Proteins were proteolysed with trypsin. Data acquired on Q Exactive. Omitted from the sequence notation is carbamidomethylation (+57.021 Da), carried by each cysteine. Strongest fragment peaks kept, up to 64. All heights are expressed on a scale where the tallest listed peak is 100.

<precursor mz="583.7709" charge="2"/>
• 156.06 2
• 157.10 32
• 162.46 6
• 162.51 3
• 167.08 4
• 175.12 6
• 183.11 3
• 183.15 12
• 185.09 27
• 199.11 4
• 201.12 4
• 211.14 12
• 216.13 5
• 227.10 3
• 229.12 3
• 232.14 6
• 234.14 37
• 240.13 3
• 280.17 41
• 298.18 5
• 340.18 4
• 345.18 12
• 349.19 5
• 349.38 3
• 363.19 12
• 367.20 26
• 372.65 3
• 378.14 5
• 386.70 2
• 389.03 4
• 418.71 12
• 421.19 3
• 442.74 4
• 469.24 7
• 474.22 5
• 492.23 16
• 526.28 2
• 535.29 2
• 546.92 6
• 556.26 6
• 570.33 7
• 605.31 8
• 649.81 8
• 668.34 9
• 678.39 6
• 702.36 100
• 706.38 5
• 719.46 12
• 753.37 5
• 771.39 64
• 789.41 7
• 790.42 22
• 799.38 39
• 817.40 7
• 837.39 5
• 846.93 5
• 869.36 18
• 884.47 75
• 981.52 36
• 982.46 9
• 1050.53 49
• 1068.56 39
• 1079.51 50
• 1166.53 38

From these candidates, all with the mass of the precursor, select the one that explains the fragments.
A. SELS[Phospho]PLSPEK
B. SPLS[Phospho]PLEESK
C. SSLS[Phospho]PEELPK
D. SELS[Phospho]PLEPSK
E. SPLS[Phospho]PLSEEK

B
For the b and y ions, the match counts are 2 for A, 10 for B, 1 for C, 3 for D and 8 for E.

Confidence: near certain, 99%
Interpreted peaks:
234.14: y(2)
363.19: y(3)
492.23: y(4)
605.31: y(5)
702.36: y(6)
869.36: y(7)
982.46: y(8)
1079.51: y(9)
185.09: b(2)
298.18: b(3)
216.13: y(2)-H2O
345.18: y(3)-H2O
474.22: y(4)-H2O
771.39: y(7)-H3PO4
884.47: y(8)-H3PO4
442.74: y(8)-H3PO4++
981.52: y(9)-H3PO4
167.08: b(2)-H2O
280.17: b(3)-H2O
367.20: b(4)-H3PO4
706.38: b(7)-H3PO4
157.10: a(2)
1166.53: precursor
183.15: PL-CO internal
211.14: PL internal
378.14: PLS[Phospho] internal
556.26: PLEES internal